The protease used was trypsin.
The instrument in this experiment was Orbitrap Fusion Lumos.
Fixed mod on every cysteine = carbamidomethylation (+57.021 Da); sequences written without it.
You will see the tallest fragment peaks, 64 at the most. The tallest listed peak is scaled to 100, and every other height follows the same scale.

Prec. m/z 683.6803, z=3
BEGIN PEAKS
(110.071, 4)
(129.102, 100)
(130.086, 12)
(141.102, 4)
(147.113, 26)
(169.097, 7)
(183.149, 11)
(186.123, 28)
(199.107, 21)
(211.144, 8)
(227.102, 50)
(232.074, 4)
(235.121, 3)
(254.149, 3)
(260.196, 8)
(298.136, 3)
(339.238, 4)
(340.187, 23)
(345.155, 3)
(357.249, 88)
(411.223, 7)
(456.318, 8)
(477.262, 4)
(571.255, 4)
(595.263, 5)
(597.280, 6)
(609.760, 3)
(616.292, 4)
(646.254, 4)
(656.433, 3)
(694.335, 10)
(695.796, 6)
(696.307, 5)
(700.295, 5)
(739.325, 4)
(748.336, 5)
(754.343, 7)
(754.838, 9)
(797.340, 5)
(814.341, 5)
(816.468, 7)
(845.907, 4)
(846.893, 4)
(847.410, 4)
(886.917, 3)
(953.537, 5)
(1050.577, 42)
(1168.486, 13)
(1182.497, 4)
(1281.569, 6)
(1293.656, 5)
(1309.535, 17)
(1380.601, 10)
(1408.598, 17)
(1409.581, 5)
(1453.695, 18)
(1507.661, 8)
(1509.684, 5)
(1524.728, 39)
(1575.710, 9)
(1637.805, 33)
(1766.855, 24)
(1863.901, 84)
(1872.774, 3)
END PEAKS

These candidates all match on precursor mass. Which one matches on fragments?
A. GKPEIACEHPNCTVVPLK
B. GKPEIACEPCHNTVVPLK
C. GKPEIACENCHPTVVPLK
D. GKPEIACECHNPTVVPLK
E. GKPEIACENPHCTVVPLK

Option: E; peptide: GKPEIACENPHCTVVPLK.

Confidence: 99%
Annotated peaks: 147.113 (y1+); 260.196 (y2+); 357.249 (y3+); 456.318 (y4+); 656.433 (y6+); 816.468 (y7+); 477.262 (y8++); 1050.577 (y9+); 1293.656 (y11+); 1453.695 (y12+); 1524.728 (y13+); 1637.805 (y14+); 1766.855 (y15+); 1863.901 (y16+); 186.123 (b2+); 846.893 (b15++); 129.102 (y1-H2O+); 130.086 (y1-NH3+); 339.238 (y3-H2O+); 169.097 (b2-NH3+); 254.149 (b5-H2O++); 1575.710 (b14-H2O+); 183.149 (internal PL-CO); 199.107 (internal PE-CO); 211.144 (internal PL); 227.102 (internal PE); 232.074 (internal AC); 235.121 (internal PH); 340.187 (internal PEI); 411.223 (internal PEIA); 571.255 (internal PEIAC); 595.263 (internal PHCTV); 694.335 (internal PHCTVV); 700.295 (internal PEIACE); 110.071 (imm H)